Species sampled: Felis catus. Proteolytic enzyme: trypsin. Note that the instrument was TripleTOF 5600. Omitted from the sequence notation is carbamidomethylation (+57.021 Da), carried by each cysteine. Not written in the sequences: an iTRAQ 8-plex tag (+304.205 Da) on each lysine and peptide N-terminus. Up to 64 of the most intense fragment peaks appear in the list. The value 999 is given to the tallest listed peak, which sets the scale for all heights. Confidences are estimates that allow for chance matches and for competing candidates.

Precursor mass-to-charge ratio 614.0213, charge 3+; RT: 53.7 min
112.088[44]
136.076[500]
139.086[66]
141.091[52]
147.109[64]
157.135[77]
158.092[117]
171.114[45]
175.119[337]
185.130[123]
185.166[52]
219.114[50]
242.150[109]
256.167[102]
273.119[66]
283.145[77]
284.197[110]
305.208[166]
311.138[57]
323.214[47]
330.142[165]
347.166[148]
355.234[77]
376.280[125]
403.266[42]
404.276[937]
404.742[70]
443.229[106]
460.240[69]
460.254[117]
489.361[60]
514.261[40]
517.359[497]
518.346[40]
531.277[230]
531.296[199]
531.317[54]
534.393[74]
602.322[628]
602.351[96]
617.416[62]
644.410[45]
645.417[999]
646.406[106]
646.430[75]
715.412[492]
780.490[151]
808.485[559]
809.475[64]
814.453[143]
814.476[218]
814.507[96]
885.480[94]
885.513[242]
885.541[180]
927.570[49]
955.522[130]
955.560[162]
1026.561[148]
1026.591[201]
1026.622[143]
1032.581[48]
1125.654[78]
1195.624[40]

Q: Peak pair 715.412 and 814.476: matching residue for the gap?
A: That is a gap of 99.064, so it matches valine (V) (residue mass 99.068).

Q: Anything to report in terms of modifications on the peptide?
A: Negative.

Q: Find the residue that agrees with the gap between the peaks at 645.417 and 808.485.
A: Gap: 163.068 | Match: tyrosine (Y) | Residue mass: 163.063

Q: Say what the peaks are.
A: [(175.119, "y1 +R"), (347.166, "y3 +GD"), (460.254, "y4 +I"), (531.296, "y5 +A"), (602.322, "y6 +A"), (715.412, "y7 +I"), (814.476, "y8 +V"), (885.513, "y9 +A"), (1032.581, "y10 +F"), (1195.624, "y11 +Y"), (404.276, "b1 +V"), (517.359, "b2 +I"), (645.417, "b3 +Q"), (808.485, "b4 +Y"), (955.560, "b5 +F"), (1026.591, "b6 +A"), (1125.654, "b7 +V"), (158.092, "y1-NH3"), (273.119, "y2-NH3"), (330.142, "y3-NH3"), (443.229, "y4-NH3"), (514.261, "y5-NH3"), (376.280, "a1"), (489.361, "a2"), (780.490, "a4"), (171.114, "internal AV"), (219.114, "internal FA"), (242.150, "internal IQ"), (256.167, "internal IAA"), (283.145, "internal YF-CO"), (284.197, "internal AVI"), (311.138, "internal YF"), (355.234, "internal AVIA"), (112.088, "imm R-NH3"), (136.076, "imm Y")]

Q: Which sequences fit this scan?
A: VIQYFAVIAAIGDR (prob. 99%)

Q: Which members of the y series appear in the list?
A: y1, y3, y4, y5, y6, y7, y8, y9, y10 and y11.

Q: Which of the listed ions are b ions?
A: b1, b2, b3, b4, b5, b6 and b7.

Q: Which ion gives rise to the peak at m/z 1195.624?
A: At m/z 1195.624 the ion is y11, which denotes the last 11 residues (YFAVIAAIGDR), charge 1+.

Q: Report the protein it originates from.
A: Myosin-7 (MYH7, A0ABI7YM36), residues 191 to 204 (shared; other genes: 1).